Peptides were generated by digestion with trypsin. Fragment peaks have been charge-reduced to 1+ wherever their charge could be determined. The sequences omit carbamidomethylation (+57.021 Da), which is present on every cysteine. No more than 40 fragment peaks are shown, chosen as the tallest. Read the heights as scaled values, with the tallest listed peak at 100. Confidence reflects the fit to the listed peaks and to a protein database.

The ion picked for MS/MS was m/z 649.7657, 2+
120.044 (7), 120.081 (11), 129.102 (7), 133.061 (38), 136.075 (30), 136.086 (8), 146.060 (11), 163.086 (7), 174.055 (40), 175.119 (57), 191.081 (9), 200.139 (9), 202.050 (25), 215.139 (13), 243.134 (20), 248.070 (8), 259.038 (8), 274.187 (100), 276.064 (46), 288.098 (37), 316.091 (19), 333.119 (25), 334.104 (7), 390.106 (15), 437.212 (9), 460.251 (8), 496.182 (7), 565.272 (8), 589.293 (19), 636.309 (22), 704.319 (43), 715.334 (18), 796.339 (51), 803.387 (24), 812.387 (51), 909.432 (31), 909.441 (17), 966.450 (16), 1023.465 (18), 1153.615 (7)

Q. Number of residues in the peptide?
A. The peptide is 10 residues long.

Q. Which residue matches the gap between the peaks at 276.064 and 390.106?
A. The residue mass of asparagine (N) is 114.043, which matches the gap of 114.042.

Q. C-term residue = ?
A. R (arginine).

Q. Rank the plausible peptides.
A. DCNICAQFDR
Confidence in the match: 99%

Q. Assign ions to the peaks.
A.
175.119: y1+
796.339: y6+
276.064: b2+
636.309: y5+
1023.465: y8+
390.106: b3+
120.081: imm. F
437.212: y3+
565.272: y4+
248.070: a2+

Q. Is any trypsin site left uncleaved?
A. Zero missed sites.